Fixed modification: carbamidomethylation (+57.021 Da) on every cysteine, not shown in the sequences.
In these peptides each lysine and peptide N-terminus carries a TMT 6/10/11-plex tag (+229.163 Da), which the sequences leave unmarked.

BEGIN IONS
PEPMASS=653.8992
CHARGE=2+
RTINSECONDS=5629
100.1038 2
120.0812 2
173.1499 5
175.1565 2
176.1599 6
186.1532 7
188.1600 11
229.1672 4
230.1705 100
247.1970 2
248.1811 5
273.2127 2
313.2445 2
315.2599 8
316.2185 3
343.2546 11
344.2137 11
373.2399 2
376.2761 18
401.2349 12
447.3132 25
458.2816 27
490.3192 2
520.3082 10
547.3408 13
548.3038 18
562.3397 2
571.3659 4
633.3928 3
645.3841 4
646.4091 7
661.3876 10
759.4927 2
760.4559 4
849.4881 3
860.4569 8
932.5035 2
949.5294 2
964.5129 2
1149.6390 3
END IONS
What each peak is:
mz,ion
376.2761,y1
490.3192,y2
547.3408,y3
646.4091,y4
759.4927,y5
344.2137,b1
401.2349,b2
548.3038,b3
661.3876,b4
760.4559,b5
316.2185,a1
373.2399,a2
520.3082,a3
633.3928,a4
645.3841,prec-NH3 2+
120.0812,imm(F)
230.1705,cleaved tag
Assignment: NGFIVGNK
Chance of being right: 99%
Modified residues: only the fixed ones
Chemical formula: C54[13C]8H101N13[15N]2O15
Theoretical neutral mass: 1305.7811 Da
Backbone bonds with an ion: 7 of 7
Observed mass: 1305.784 Da
Residues the ladder does not order: none

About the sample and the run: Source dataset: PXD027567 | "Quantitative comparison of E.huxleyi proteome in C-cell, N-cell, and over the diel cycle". The sample comes from Emiliania huxleyi. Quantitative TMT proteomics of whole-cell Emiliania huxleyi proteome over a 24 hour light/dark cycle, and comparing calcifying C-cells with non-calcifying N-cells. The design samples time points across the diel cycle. Proteolysis: trypsin. MS/MS on Q Exactive HF, fragmentation by HCD.